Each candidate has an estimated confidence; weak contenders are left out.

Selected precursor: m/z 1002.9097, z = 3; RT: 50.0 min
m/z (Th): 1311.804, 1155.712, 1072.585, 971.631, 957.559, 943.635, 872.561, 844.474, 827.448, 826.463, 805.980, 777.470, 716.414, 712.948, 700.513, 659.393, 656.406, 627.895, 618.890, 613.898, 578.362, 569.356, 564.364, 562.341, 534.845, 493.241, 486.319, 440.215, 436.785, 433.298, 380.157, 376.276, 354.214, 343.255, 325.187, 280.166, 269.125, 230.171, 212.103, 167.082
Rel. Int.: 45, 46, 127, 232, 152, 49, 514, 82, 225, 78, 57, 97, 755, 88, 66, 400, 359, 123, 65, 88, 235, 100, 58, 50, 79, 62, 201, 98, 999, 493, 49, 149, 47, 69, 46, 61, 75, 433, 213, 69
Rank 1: [TMT6plex]-IK[TMT6plex]GDVPSVGLEGPNIDLQGPEGK[TMT6plex]
ID confidence: 0.99
Elemental formula: C125[13C]12H227N30[15N]3O41 | Calculated mass: 3005.7006 Da | Precursor mass error: +2.2 ppm | Explained intensity: 94% | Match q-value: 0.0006 | Stretches of unproven order: G3-D4, P13-I15
Assigned peaks: int. PN at 212.103, intact tag at 230.171, int. GPN at 269.125, int. PNI at 325.187, b1 at 343.255, y1 at 376.276, y2 at 433.298, b4(2+) at 436.785, int. PNID at 440.215, b5(2+) at 486.319, b6(2+) at 534.845, y3 at 562.341, b7-H2O(2+) at 569.356, b7(2+) at 578.362, b8-H2O(2+) at 618.890, b8(2+) at 627.895, b9(2+) at 656.406, y4 at 659.393, b2 at 700.513, b10(2+) at 712.948, y5 at 716.414, b11(2+) at 777.470, b12(2+) at 805.980, y6-H2O at 826.463, y6-NH3 at 827.448, y6 at 844.474, b4 at 872.561, a5 at 943.635, y7 at 957.559, b5 at 971.631, y8 at 1072.585, b7 at 1155.712, b9 at 1311.804

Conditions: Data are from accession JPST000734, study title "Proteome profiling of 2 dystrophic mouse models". organism=Mus musculus. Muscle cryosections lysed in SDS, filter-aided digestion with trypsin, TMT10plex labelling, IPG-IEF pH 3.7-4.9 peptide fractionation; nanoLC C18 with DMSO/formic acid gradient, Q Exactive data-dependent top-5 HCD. Sample details: strain: C57BL/6 background; material: tibialis anterior muscle; health: mixed: healthy and Duchenne muscular dystrophy models; time: 80 weeks of age; multiplexed genotypes: wild type, mdx, mdx52 (3 mice each); fraction: IEF fraction 40. Protease used: trypsin. MS instrument: Q Exactive | fragmentation: HCD.